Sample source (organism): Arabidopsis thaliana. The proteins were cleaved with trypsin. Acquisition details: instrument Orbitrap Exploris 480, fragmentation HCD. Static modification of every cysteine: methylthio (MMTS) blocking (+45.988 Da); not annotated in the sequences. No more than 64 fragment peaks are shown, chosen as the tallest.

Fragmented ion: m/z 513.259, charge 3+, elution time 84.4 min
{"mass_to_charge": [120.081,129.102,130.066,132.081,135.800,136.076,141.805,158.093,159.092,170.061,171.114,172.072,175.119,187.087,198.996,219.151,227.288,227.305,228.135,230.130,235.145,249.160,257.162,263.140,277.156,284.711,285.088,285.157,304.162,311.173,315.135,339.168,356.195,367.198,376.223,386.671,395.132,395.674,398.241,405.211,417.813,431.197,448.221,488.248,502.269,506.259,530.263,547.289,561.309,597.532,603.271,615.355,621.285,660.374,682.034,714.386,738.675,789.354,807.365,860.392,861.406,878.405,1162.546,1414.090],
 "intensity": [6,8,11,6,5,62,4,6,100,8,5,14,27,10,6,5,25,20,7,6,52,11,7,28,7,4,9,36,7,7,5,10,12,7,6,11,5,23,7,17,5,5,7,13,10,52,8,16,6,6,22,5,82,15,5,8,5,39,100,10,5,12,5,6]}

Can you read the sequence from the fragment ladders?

A precursor at m/z 513.259 with charge 3+ means a neutral mass of 1536.755 Da.

We read the y series from the C-terminus, starting from water plus a proton (19.018):
y1 175.119: +156.101 = R
y2 304.162: +129.043 = E
y3 405.211: +101.049 = T
y4 506.259: +101.048 = T
y5 621.285: +115.026 = D
y6 807.365: +186.080 = W
y7 878.405: +71.040 = A
y(n) 1162.546: +284.141 = a gap (could be F + H, or Q + R, in either order)
From the last y ion to the intact peptide (MH+): 375.22 = residues left unassigned

The b-ion series, read from the N-terminus, with a start of 1.007 (one proton):
b2 263.140: +262.133 = a gap (could be V + Y, in either order)
b3 376.223: +113.083 = L/I
b5 547.289: +171.066 = a gap (could be G + N, in either order)
b6 660.374: +113.085 = L/I

These singly charged ions give only part of the sequence: [262.133]L[171.066]LAWDTTER. L stands for leucine or isoleucine, which have the same mass.

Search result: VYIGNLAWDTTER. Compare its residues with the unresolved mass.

Gap 262.133 -> VY (262.132)
Gap 171.066 -> GN (171.064)
Total: 1536.757 Da calculated, 1536.755 Da from the precursor.

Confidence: near certain
What each peak is: 175.119 y1, 304.162 y2, 405.211 y3, 506.259 y4, 621.285 y5, 807.365 y6, 878.405 y7, 1162.546 y10, 263.140 b2, 376.223 b3, 547.289 b5, 660.374 b6, 158.093 y1-NH3, 488.248 y4-H2O, 603.271 y5-H2O, 789.354 y6-H2O, 395.674 y6-NH3(2+), 860.392 y7-H2O, 530.263 b5-NH3, 714.386 b7-NH3, 235.145 a2, 171.114 internal IG, 172.072 internal GN, 228.135 internal NL, 249.160 internal YI-CO, 277.156 internal YI, 285.157 internal IGN, 356.195 internal GNLA, 398.241 internal IGNL, 448.221 internal YIGN, 136.076 Imm-Y, 159.092 Imm-W